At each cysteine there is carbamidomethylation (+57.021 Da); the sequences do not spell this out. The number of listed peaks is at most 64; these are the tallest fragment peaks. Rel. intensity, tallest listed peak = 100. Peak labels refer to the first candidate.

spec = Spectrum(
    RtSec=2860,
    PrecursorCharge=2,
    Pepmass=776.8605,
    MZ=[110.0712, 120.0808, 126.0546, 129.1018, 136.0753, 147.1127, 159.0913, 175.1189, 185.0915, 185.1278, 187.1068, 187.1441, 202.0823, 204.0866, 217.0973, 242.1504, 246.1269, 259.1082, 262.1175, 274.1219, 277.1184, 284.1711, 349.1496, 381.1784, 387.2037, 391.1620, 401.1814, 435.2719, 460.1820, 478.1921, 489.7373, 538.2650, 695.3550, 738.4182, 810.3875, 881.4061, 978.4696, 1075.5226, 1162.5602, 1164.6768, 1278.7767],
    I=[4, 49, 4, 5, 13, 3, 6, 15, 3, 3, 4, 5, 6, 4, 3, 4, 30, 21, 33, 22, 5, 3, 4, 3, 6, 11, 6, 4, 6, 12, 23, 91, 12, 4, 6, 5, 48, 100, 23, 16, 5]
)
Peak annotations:
- y1, 175.1189
- y3, 435.2719
- y5, 695.3550
- y6, 810.3875
- y8, 978.4696
- y8++, 489.7373
- y9, 1075.5226
- y9++, 538.2650
- y10, 1162.5602
- b2, 277.1184
- b3, 391.1620
- b4, 478.1921
- b2-H2O, 259.1082
- b4-H2O, 460.1820
- internal-SP, 185.0915
- internal-NS, 202.0823
- internal-FN, 262.1175
- internal-FNS, 349.1496
- internal-PPAD, 381.1784
- F immonium, 120.0808
Putative peptide: [Acetyl]-SFNSPPADEMFLR - confident
Mods: acetylation on the N-terminus | Chemical formula: C69H101N17O22S | Mass error: +2.4 ppm | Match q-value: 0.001 | Precursor neutral mass: 1551.706 Da

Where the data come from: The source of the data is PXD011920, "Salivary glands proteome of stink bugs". Sample details: material: salivary glands (mature females); extract: soluble protein, trypsin digest. Proteins were subjected to digestion with trypsin. Spectra were acquired on Q Exactive Plus.